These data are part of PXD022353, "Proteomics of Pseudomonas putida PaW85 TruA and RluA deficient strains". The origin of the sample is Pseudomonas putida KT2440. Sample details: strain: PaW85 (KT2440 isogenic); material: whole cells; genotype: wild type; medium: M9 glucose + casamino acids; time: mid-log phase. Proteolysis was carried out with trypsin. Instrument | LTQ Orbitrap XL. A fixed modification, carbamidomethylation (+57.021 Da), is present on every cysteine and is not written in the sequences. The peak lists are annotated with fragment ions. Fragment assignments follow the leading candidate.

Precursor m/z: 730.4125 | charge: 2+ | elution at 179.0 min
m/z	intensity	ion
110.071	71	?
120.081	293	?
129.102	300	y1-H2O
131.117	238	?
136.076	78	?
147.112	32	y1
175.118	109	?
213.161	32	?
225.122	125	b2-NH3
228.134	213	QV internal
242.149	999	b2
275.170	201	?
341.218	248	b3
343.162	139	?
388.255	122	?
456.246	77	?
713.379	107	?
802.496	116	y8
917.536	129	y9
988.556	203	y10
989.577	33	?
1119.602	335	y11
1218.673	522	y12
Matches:
- IQVMADGLTTLGIK | good
Calculated mass: 1458.8116 Da | Cleavages seen: 6 of 13 | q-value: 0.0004 | Residues whose order the peaks leave open: I1-Q2, G7-I13